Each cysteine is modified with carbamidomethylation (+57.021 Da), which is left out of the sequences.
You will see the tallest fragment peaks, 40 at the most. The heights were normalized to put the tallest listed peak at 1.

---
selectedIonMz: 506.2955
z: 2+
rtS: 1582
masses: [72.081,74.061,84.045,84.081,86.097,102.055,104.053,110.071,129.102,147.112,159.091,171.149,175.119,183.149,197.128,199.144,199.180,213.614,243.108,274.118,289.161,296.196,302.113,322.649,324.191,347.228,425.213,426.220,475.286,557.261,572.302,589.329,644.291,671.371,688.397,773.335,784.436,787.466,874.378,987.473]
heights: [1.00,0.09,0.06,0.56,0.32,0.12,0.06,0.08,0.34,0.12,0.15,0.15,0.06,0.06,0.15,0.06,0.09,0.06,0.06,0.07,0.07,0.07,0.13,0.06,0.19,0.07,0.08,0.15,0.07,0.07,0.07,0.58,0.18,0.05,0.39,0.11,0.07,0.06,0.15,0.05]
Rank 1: [Gln->pyro-Glu]-QIVVNQTVK (firm, 99%)
PTMs: cyclisation to pyroglutamate on the N-terminus
Elemental formula: C45H78N12O14
Theoretical neutral mass: 1010.5760 Da
Precursor error: +0.4 ppm
Explained intensity: 70%
Backbone bonds with an ion: 6 of 8
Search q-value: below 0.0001
From protein: Large ribosomal subunit protein uL6 (NEZAVI_LOCUS15330, A0A9P0MZ24)
Organism: Nezara viridula
Order not fixed by the main ion series: Q1-I2, T7-V8
Assigned peaks: 72.081 = immonium V, 74.061 = immonium T, 84.045 = a1, 84.081 = immonium K-NH3, 86.097 = immonium L/I, 129.102 = y1-H2O, 147.112 = y1, 171.149 = int VV-CO, 197.128 = a2, 199.144 = int VV, 243.108 = int NQ, 296.196 = a3, 324.191 = b3, 347.228 = y3, 475.286 = y4, 572.302 = y5-NH3, 589.329 = y5, 671.371 = y6-NH3, 688.397 = y6, 787.466 = y7
Likely co-fragmented peptide: KVDWLTESMHNR (3+, m/z 505.92): 175.119 = y1, 289.161 = y2, 426.220 = y3, 557.261 = y4, 644.291 = y5, 773.335 = y6, 874.378 = y7

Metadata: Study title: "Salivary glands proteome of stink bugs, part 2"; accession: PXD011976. The biological material was derived from Nezara viridula. Salivary gland proteomes of two phytophagous stink bugs, the invasive brown marmorated stink bug and the native southern green stink bug, were characterised by LC-MS/MS to compare salivary protein functions relevant to plant-insect interactions. This part of the dataset holds the southern green stink bug sample. The peptides come from proteins digested with trypsin. Acquisition instrument: Q Exactive Plus.